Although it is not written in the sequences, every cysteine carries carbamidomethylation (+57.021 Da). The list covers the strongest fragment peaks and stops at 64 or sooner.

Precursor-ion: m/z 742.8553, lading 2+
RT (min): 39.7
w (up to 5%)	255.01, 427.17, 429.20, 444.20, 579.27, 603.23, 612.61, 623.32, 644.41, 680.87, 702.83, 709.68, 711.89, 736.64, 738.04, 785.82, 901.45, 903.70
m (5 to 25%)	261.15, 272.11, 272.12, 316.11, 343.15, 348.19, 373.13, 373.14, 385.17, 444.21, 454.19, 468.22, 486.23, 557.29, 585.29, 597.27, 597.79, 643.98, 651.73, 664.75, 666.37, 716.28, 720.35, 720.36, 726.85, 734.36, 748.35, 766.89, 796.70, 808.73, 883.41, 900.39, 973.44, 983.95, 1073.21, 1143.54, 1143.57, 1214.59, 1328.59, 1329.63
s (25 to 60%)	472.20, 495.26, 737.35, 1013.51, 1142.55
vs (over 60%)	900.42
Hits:
  GVDAEIYNQFSNK (prob. 99%)
Molecular formula: C65H97N17O23; Mass error: +1.2 ppm; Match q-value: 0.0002; Taxon: Candidatus Lokiarchaeum; Residues the ladder does not order: G1-D3, S11-K13
Matched peaks: 348.19: y3, 495.26: y4, 623.32: y5, 737.35: y6, 900.42: y7, 1013.51: y8, 1142.55: y9, 272.12: b3, 472.20: b5, 585.29: b6, 748.35: b7, 883.41: y7-NH3, 454.19: b5-H2O, 444.21: a5, 557.29: a6, 720.36: a7, 429.20: int(DAEI)

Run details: The material is from Candidatus Lokiarchaeum ossiferum. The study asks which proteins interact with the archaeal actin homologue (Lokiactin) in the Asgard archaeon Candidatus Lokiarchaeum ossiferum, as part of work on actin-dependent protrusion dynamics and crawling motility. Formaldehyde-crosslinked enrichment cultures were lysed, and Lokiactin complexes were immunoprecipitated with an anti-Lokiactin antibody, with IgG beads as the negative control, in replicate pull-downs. Recorded for this sample: material: formaldehyde-crosslinked cell lysate; treatment: anti-Lokiactin antibody pull-down; extract: immunoprecipitation, on-bead digest. Protein cleavage by trypsin. Instrument | timsTOF HT.